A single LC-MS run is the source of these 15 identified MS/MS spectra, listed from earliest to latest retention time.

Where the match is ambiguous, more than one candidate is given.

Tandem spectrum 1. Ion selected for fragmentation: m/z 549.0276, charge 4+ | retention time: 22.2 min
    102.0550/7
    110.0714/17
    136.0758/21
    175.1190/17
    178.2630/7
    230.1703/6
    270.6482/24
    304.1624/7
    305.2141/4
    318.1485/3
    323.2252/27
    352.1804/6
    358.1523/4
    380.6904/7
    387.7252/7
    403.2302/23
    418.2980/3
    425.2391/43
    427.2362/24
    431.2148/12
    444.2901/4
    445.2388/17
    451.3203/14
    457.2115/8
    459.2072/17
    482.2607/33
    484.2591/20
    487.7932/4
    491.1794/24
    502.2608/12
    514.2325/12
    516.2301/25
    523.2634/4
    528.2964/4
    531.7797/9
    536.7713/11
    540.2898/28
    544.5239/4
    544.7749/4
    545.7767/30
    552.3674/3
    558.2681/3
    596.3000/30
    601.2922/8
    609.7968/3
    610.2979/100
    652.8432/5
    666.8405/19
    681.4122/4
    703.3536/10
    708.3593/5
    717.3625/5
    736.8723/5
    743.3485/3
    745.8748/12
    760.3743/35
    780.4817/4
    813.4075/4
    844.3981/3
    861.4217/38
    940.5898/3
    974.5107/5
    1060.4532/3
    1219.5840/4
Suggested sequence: [TMTpro]-RPTDDGGSEITGYHVER (secure, 99%)
Mods: a TMTpro tag on the N-terminus
Calculated monoisotopic mass: 2192.0783 Da
Share of listed intensity explained: 60%
From protein: Titin (Ttn, A2ASS6)
Protein positions: 22383-22399
Organism: Mus musculus
Annotated peaks:
102.06,imm. E
110.07,imm. H
136.08,imm. Y
175.12,y1
270.65,y4 2+
304.16,y2
305.21,whole tag
352.18,y5 2+
358.15,internal-GYH
380.69,y6 2+
387.73,b4 2+
403.23,y3
431.21,y7 2+
445.24,b5 2+
502.26,b7 2+
523.26,y4-NH3
536.77,b8-H2O 2+
540.29,y4
544.52,parent-H2O 4+
544.77,parent-NH3 4+
545.78,b8 2+
601.29,b9-H2O 2+
610.30,b9 2+
666.84,b10 2+
703.35,y5
708.36,b11-H2O 2+
717.36,b11 2+
736.87,b12-H2O 2+
743.35,y6-NH3
745.87,b12 2+
760.37,y6
844.40,y7-NH3
861.42,y7
974.51,y8
1219.58,b9

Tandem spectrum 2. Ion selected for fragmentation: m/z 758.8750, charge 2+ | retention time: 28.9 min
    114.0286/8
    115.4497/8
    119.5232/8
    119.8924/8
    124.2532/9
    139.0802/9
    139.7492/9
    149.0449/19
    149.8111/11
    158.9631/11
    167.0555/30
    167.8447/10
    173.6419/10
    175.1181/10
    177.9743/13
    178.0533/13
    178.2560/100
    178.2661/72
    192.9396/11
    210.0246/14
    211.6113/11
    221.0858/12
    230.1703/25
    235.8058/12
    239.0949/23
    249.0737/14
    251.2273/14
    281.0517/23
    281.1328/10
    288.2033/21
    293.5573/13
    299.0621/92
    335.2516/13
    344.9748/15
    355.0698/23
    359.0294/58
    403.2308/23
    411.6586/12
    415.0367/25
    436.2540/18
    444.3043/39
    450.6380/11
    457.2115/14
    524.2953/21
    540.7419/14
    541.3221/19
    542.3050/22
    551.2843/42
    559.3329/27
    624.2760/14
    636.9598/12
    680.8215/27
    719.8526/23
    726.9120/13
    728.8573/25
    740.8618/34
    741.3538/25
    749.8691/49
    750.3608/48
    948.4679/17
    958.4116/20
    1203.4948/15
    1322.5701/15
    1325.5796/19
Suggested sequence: [TMTpro]-MDYEDDRLR (secure, 99%)
Mods: a TMTpro tag on the N-terminus
Calculated monoisotopic mass: 1515.7312 Da
Share of listed intensity explained: 25%
Annotated peaks:
175.12,y1
288.20,y2
436.25,b1
444.30,y3
541.32,y4-H2O
542.31,y4-NH3
551.28,b2
559.33,y4
749.87,parent-H2O 2+
750.36,parent-NH3 2+
948.47,y7-H2O
958.41,b5
1325.58,b8-NH3

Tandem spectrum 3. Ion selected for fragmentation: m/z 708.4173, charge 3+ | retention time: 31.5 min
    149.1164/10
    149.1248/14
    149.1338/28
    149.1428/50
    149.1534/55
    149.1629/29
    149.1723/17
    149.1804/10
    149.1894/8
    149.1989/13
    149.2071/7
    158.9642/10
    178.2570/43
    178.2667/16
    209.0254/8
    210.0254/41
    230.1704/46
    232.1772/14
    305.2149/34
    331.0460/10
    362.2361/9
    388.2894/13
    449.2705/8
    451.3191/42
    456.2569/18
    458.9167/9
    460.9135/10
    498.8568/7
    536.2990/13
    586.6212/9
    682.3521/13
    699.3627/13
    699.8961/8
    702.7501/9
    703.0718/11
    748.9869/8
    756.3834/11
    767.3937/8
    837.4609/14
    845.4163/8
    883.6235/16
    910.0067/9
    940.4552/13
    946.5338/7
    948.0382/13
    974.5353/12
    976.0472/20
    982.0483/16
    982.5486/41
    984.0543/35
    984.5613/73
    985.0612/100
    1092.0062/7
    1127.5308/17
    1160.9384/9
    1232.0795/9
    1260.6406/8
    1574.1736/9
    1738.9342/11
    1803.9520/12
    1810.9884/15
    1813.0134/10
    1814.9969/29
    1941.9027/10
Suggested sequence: [TMTpro]-GSSYGNQELK[TMTpro]K[TMTpro] (probable, 90%)
Mods: a TMTpro tag on the N-terminus, a TMTpro tag on K10 and a TMTpro tag on K11
Calculated monoisotopic mass: 2122.2204 Da
Share of listed intensity explained: 14%
From protein: 1-acyl-sn-glycerol-3-phosphate acyltransferase gamma (Agpat3, Q9D517)
Protein positions: 364-374
Organism: Mus musculus
Annotated peaks:
305.21,whole tag
362.24,b1
449.27,b2
451.32,y1
498.86,y3 2+
536.30,b3
699.36,b4
756.38,b5
883.62,y2
1127.53,b8

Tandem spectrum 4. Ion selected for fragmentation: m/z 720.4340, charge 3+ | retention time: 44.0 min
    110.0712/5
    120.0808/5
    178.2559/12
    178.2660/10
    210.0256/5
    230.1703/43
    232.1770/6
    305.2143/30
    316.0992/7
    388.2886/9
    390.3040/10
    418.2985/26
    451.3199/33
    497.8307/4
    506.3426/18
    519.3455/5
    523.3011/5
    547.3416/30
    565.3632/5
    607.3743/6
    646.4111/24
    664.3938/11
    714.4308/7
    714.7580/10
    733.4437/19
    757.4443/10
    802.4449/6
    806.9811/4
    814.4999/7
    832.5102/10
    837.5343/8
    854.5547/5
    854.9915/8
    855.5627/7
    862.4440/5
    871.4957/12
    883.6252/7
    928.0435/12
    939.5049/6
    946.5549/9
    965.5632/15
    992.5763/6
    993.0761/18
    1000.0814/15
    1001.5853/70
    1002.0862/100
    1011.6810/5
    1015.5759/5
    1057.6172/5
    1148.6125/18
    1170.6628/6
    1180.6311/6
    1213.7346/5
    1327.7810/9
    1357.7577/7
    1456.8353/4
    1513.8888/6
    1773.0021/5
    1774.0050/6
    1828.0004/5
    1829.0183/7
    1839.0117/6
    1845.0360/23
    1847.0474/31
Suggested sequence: [TMTpro]-LEVSVNSDQK[TMTpro]K[TMTpro] (secure, 99%)
Mods: a TMTpro tag on the N-terminus, a TMTpro tag on K10 and a TMTpro tag on K11
Calculated monoisotopic mass: 2158.2779 Da
Share of listed intensity explained: 41%
From protein: Integrin alpha-V (Itgav, P43406)
Protein positions: 636-646
Organism: Mus musculus
Annotated peaks:
305.21,whole tag
390.30,a1
418.30,b1
451.32,y1
497.83,y3-NH3 2+
506.34,y3 2+
519.35,a2
547.34,b2
607.37,y5 2+
646.41,b3
664.39,y6 2+
714.43,parent-H2O 3+
714.76,parent-NH3 3+
733.44,b4
757.44,y8 2+
806.98,y9 2+
814.50,b5-H2O
832.51,b5
854.99,b10 2+
871.50,y10 2+
883.63,y2
946.55,b6
1011.68,y3
1015.58,b7-H2O
1148.61,b8
1213.73,y5
1327.78,y6
1513.89,y8

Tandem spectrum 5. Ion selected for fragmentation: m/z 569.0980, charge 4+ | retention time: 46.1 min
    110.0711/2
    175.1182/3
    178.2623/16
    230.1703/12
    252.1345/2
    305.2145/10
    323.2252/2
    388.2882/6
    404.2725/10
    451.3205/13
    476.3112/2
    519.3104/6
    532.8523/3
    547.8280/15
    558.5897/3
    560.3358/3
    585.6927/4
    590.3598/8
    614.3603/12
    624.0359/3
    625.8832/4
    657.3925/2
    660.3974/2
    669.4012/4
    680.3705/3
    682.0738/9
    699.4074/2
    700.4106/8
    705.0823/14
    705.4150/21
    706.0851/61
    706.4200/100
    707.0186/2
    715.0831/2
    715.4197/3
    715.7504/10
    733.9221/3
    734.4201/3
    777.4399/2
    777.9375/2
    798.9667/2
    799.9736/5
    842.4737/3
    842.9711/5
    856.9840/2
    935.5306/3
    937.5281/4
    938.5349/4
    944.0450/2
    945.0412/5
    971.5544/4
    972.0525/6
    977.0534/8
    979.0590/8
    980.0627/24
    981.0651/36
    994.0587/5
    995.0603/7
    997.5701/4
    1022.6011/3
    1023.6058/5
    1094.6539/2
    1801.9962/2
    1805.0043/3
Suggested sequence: [TMTpro]-VDK[TMTpro]LDASESLRK[TMTpro] (secure, 99%)
Mods: a TMTpro tag on the N-terminus, a TMTpro tag on K3 and a TMTpro tag on K12
Calculated monoisotopic mass: 2272.3572 Da
Share of listed intensity explained: 18%
Annotated peaks:
305.21,whole tag
404.27,y4 2+
451.32,y1
476.31,b3 2+
519.31,b2
532.85,b4 2+
547.83,y7 2+
585.69,y10 3+
590.36,b5 2+
624.04,y11 3+
625.88,b6 2+
660.40,b7-H2O 2+
669.40,b7 2+
733.92,b8 2+
734.42,b8 2+ 13C
777.44,b9 2+
777.94,b9 2+ 13C
1023.61,y6
1094.65,y7

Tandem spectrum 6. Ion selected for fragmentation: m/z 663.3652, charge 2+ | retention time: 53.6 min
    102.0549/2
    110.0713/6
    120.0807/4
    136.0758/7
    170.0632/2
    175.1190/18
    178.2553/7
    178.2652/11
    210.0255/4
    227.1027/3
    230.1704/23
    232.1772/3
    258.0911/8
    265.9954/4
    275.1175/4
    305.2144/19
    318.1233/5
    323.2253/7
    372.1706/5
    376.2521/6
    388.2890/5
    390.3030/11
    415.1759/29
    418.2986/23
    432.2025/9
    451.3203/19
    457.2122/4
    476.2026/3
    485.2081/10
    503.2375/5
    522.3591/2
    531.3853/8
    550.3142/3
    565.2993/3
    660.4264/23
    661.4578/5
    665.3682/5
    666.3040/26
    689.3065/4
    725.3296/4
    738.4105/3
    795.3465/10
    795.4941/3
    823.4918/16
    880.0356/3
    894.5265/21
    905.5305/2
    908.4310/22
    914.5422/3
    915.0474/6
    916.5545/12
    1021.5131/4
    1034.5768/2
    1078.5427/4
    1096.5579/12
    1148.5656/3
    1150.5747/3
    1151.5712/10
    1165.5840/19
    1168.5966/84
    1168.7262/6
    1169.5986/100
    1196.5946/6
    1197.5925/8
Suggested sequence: [TMTpro]-ILEYAPC[Carbamidomethyl]R (secure, 99%)
Mods: a TMTpro tag on the N-terminus and carbamidomethylation on C7
Calculated monoisotopic mass: 1324.7134 Da
Share of listed intensity explained: 36%
From protein: Integrin alpha-5 (Itga5, P11688)
Protein positions: 189-196
Organism: Mus musculus
Annotated peaks:
102.05,imm. E
136.08,imm. Y
175.12,y1
305.21,whole tag
318.12,y2-NH3
390.30,a1
415.18,y3-NH3
418.30,b1
432.20,y3
503.24,y4
531.39,b2
660.43,b3
666.30,y5
795.35,y6
795.49,a4
823.49,b4
894.53,b5
908.43,y7

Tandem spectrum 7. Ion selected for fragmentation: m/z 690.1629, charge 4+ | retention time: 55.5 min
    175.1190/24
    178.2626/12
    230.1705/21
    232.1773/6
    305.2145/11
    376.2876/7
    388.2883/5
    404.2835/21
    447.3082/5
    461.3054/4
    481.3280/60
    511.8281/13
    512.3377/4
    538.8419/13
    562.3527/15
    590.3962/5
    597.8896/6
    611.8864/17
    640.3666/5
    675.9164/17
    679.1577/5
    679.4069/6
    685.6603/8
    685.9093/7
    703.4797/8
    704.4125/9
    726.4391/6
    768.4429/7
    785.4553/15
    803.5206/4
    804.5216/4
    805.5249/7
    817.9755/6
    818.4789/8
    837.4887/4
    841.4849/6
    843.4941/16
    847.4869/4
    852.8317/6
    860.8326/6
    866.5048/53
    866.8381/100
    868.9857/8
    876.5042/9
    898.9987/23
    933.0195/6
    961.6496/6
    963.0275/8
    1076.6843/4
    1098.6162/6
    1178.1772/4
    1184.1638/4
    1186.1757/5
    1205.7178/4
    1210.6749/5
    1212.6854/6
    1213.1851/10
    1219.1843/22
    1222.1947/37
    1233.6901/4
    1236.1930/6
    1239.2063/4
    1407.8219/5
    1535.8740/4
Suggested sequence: [TMTpro]-VGK[TMTpro]ETVQTTEDQILK[TMTpro]R (secure, 99%)
Mods: a TMTpro tag on the N-terminus, a TMTpro tag on K3 and a TMTpro tag on K15
Calculated monoisotopic mass: 2756.6218 Da
Share of listed intensity explained: 46%
Annotated peaks:
175.12,y1
305.21,whole tag
376.29,a1
404.28,b1
447.31,b3 2+
461.31,b2
481.33,y5 2+
511.83,b4 2+
538.84,y6 2+
562.35,b5 2+
590.40,y2-NH3
611.89,b6 2+
675.92,b7 2+
685.66,parent-H2O 4+
685.91,parent-NH3 4+
703.48,y3-NH3
704.41,y9 2+
726.44,b8 2+
768.44,y10 2+
785.46,y15 3+
817.98,y11 2+
818.48,y11 2+ 13C
841.48,b10 2+
899.00,b11 2+
933.02,y13 2+
961.65,y5
963.03,b12 2+
1076.68,y6
1205.72,y7
1407.82,y9
1535.87,y10

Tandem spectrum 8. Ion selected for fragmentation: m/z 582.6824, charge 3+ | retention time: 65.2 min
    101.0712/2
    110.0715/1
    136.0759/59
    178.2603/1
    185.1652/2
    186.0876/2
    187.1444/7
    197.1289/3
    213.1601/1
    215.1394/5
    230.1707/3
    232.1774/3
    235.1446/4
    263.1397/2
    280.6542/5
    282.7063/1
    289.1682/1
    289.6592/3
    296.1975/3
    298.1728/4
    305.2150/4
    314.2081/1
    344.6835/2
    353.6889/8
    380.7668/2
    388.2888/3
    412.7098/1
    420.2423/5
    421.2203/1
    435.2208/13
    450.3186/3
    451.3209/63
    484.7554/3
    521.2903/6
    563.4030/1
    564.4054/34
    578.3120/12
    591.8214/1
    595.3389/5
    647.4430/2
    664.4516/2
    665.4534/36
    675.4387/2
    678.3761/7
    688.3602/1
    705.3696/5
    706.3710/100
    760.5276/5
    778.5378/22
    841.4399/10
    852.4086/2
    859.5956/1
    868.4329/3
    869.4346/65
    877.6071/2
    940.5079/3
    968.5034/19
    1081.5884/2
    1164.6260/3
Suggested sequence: [TMTpro]-DTGQYVLTLK[TMTpro] (secure, 99%)
Mods: a TMTpro tag on the N-terminus and a TMTpro tag on K10
Calculated monoisotopic mass: 1745.0220 Da
Share of listed intensity explained: 87%
From protein: Titin (Ttn, A2ASS6)
Protein positions: 27645-27654
Organism: Mus musculus
Annotated peaks:
101.07,imm. Q
136.08,imm. Y
185.17,internal-VL-CO
186.09,internal-GQ
187.14,internal-LT-CO
197.13,internal-LT-H2O
213.16,internal-VL
215.14,internal-LT
235.14,internal-YV-CO
263.14,internal-YV
282.71,y2 2+
296.20,internal-VLT-H2O
305.22,whole tag
314.21,internal-VLT
380.77,y4-H2O 2+
420.24,b1
451.32,y1
521.29,b2
564.41,y2
578.31,b3
647.44,y3-H2O
665.45,y3
678.38,a4
688.36,b4-H2O
706.37,b4
760.53,y4-H2O
778.54,y4
841.44,a5
852.41,b5-NH3
859.60,y5-H2O
869.43,b5
877.61,y5
940.51,a6
968.50,b6
1081.59,b7
1164.63,b8-H2O

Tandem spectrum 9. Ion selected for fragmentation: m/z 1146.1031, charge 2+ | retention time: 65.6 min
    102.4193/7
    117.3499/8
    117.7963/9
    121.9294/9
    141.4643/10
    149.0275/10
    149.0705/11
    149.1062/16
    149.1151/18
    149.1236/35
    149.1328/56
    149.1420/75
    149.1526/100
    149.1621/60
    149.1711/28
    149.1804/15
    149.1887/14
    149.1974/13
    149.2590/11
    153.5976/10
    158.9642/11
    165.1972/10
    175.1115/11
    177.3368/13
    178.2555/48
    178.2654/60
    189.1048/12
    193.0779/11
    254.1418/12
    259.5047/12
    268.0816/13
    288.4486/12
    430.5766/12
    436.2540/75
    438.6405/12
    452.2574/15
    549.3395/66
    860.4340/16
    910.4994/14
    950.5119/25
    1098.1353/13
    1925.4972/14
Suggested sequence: [TMTpro]-MLPTYVC[Carbamidomethyl]ATPDGTEK[TMTpro] (probable, 90%)
Mods: a TMTpro tag on the N-terminus, carbamidomethylation on C7 and a TMTpro tag on K15
Calculated monoisotopic mass: 2290.1834 Da
Share of listed intensity explained: 18%
From protein: Hexokinase-2 (Hk2, O08528)
Protein positions: 511-525
Organism: Mus musculus
Annotated peaks:
436.25,b1
549.34,b2
910.50,b5
950.51,y6

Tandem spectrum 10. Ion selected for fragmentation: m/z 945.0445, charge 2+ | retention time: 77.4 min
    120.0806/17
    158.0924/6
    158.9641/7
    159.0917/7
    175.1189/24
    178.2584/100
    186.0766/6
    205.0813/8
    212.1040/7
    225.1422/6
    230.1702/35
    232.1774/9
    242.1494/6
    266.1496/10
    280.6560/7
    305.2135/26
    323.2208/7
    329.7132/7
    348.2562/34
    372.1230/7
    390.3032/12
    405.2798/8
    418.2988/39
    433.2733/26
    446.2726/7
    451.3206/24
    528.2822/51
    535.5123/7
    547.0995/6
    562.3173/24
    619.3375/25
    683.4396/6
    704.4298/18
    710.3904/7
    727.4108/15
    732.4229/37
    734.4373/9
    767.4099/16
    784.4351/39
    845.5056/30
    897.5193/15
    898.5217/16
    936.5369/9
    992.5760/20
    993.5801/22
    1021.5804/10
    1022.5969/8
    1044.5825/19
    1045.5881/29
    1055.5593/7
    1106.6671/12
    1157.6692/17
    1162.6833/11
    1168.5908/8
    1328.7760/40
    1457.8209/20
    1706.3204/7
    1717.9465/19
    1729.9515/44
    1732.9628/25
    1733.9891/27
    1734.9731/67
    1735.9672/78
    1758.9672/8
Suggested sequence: [TMTpro]-QEGIIFIGPPSSAIR (secure, 99%)
Mods: a TMTpro tag on the N-terminus
Calculated monoisotopic mass: 1888.0743 Da
Share of listed intensity explained: 35%
From protein: Methylcrotonoyl-CoA carboxylase subunit alpha, mitochondrial (Mccc1, Q99MR8)
Protein positions: 140-154
Organism: Mus musculus
Annotated peaks:
120.08,imm. F
158.09,y1-NH3
175.12,y1
305.21,whole tag
405.28,a1
433.27,b1
446.27,y4
562.32,b2
619.34,b3
704.43,a4
710.39,y7-NH3
727.41,y7
732.42,b4
767.41,y8-NH3
784.44,y8
845.51,b5
897.52,y9
898.52,y9 13C
936.54,parent-NH3 2+
992.58,b6
993.58,b6 13C
1044.58,y10
1157.67,y11
1162.68,b8

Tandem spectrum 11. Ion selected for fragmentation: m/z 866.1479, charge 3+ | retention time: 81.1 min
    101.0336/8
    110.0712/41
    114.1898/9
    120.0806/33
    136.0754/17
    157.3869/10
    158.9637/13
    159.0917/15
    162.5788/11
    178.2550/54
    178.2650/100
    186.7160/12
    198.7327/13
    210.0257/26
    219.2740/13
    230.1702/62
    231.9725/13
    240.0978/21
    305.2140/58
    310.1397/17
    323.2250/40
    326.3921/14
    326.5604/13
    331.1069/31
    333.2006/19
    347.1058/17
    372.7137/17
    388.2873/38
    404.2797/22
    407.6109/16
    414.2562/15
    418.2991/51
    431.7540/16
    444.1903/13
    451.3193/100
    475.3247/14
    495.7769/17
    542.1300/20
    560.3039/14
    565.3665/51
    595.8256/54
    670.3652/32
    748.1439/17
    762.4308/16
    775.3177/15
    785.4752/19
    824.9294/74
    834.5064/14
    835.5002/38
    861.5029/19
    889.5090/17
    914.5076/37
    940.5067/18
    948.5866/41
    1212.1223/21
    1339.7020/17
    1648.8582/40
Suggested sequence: [TMTpro]-LFVGNLPPDITEEEMRK[TMTpro] (probable, 90%)
Mods: a TMTpro tag on the N-terminus and a TMTpro tag on K17
Calculated monoisotopic mass: 2595.4228 Da
Share of listed intensity explained: 34%
From protein: Non-POU domain-containing octamer-binding protein (Nono, Q99K48)
Protein positions: 78-94
Organism: Mus musculus
Annotated peaks:
120.08,imm. F
305.21,whole tag
310.14,internal-PPD
418.30,b1
451.32,y1
565.37,b2
670.37,y8 2+
824.93,y11 2+
835.50,b5
948.59,b6
1648.86,y11

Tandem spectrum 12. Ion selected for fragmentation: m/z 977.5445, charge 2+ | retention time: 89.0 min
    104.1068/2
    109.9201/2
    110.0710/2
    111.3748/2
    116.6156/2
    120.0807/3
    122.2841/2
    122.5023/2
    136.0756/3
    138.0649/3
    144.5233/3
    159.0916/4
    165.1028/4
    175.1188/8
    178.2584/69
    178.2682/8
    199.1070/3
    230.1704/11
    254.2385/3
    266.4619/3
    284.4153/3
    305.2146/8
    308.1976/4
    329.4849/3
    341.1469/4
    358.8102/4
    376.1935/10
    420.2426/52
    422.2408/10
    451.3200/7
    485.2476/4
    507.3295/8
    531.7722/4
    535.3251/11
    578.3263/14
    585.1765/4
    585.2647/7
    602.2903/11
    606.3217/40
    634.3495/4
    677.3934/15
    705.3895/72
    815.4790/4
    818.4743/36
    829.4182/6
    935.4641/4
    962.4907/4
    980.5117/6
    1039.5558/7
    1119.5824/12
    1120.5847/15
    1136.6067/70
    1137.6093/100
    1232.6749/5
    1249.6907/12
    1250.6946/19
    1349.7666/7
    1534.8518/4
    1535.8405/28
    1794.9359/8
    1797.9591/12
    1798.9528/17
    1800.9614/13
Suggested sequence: [TMTpro]-DWVIPPINLPENSR (secure, 99%)
Mods: a TMTpro tag on the N-terminus
Calculated monoisotopic mass: 1953.0645 Da
Share of listed intensity explained: 53%
From protein: Cadherin-2 (Cdh2, P15116)
Protein positions: 160-173
Organism: Mus musculus
Annotated peaks:
159.09,imm. W
175.12,y1
305.21,whole tag
308.20,internal-IPP
341.15,internal-PEN
376.19,y3
420.24,b1
422.24,internal-PPIN
535.33,internal-PPINL
578.33,a2
585.26,y5-NH3
602.29,y5
606.32,b2
677.39,a3
705.39,b3
818.47,b4
829.42,y7
1039.56,y9
1119.58,y10-NH3
1120.58,y10-NH3 13C
1136.61,y10
1232.67,y11-NH3
1249.69,y11
1534.85,y13

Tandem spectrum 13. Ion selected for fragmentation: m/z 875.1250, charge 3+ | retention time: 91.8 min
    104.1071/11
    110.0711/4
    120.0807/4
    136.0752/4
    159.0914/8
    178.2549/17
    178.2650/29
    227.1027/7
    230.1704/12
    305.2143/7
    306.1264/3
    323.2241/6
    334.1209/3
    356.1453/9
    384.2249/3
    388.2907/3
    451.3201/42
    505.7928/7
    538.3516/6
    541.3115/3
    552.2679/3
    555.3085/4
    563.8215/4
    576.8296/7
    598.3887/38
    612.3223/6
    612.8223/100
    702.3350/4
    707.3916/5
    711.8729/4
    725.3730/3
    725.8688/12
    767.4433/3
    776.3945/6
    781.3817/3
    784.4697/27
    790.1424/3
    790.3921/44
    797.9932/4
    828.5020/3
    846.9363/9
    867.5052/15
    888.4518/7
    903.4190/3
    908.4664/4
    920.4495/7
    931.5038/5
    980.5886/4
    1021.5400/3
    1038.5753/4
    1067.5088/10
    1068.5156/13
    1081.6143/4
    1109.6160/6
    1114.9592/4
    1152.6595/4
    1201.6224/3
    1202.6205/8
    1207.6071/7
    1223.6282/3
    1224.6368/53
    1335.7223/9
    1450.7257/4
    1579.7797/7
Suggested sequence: [TMTpro]-MREFGIADPEEIM[Oxidation]WFK[TMTpro] (secure, 99%)
Mods: a TMTpro tag on the N-terminus, oxidation on M13 and a TMTpro tag on K16
Calculated monoisotopic mass: 2622.3471 Da
Share of listed intensity explained: 69%
Annotated peaks:
120.08,imm. F
159.09,imm. W
227.10,internal-PE
305.21,whole tag
306.13,internal-M[Oxidation]W-CO
334.12,internal-M[Oxidation]W
356.15,internal-PEE
384.22,y3-NH3 2+
451.32,y1
555.31,b7 2+
598.39,y2
612.82,b8 2+
725.87,b10 2+
767.44,y3-NH3
781.38,b11-H2O 2+
784.47,y3
790.39,b11 2+
846.94,b12 2+
867.51,y4-CH4SO
908.47,b5-NH3
920.45,b13 2+
931.50,y4
980.59,y5-CH4SO
1021.54,b6-NH3
1038.58,b6
1081.61,a7
1109.62,b7
1207.61,b8-NH3
1224.64,b8
1335.72,y8-CH4SO
1450.73,b10
1579.78,b11

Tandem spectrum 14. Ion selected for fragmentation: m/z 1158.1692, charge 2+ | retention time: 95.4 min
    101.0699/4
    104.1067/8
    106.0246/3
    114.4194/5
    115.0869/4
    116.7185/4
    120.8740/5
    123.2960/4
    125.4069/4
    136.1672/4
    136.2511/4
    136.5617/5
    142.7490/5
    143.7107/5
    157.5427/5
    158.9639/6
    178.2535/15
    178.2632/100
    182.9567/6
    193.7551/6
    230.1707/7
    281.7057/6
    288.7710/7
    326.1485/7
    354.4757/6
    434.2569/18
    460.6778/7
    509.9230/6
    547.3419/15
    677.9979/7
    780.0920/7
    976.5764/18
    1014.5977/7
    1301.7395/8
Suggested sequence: [TMTpro]-EIPAWIPLDPAAANTK[TMTpro] (probable, 90%)
Mods: a TMTpro tag on the N-terminus and a TMTpro tag on K16
Calculated monoisotopic mass: 2314.3182 Da
Share of listed intensity explained: 20%
From protein: Zinc-alpha-2-glycoprotein (Azgp1, Q64726)
Protein positions: 145-160
Organism: Mus musculus
Annotated peaks:
434.26,b1
547.34,b2
976.58,y7
1014.60,b6
1301.74,y10

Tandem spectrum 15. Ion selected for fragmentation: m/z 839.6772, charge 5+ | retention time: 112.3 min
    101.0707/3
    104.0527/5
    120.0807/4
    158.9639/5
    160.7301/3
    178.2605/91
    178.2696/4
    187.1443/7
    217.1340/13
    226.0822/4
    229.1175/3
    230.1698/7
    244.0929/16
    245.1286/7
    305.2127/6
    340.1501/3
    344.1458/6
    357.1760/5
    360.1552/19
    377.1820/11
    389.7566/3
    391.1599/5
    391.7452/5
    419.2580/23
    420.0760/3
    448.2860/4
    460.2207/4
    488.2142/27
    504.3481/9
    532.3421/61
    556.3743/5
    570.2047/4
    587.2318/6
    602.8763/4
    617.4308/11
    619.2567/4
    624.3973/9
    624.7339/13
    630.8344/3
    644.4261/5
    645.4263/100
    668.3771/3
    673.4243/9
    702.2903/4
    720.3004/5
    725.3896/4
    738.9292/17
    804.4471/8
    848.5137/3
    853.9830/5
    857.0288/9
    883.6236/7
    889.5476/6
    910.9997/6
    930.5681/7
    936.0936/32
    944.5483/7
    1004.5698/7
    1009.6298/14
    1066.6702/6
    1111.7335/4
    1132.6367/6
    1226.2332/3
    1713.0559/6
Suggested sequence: [TMTpro]-NIIPFDQMTIDDLNEIFPETK[TMTpro]LDK[TMTpro]K[TMTpro] (probable, 90%)
Mods: a TMTpro tag on the N-terminus, a TMTpro tag on K21, a TMTpro tag on K24 and a TMTpro tag on K25
Calculated monoisotopic mass: 4193.3440 Da
Share of listed intensity explained: 63%
From protein: ATP synthase peripheral stalk subunit d, mitochondrial (Atp5pd, Q9DCX2)
Protein positions: 124-148
Organism: Mus musculus
Annotated peaks:
101.07,imm. Q
104.05,imm. M
120.08,imm. F
217.13,internal-PF-CO
229.12,internal-ID
244.09,internal-DQ
245.13,internal-PF
305.21,whole tag
344.15,internal-IDD
357.18,internal-LNE
360.16,internal-PFD
391.16,internal-FDQ
419.26,b1
488.21,internal-PFDQ
504.35,a2
532.34,b2
556.37,y4 2+
617.43,a3
619.26,internal-PFDQM
624.40,y8 3+
624.73,y8 3+ 13C
645.43,b3
673.42,y9 3+
720.30,internal-PFDQMT
883.62,y2
889.55,b5
936.09,y8 2+
1004.57,b6
1009.63,y9 2+
1111.73,y4
1132.64,b7

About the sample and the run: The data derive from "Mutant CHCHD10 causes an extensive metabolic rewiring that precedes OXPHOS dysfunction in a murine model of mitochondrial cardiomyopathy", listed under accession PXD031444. Sample source (organism): Mus musculus. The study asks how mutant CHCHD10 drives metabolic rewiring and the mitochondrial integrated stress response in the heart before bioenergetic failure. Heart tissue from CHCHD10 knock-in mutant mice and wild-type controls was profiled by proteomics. Conditions of this sample: material: heart. Proteolysis: trypsin. The spectra come from Orbitrap Fusion Lumos, and fragmentation was by HCD.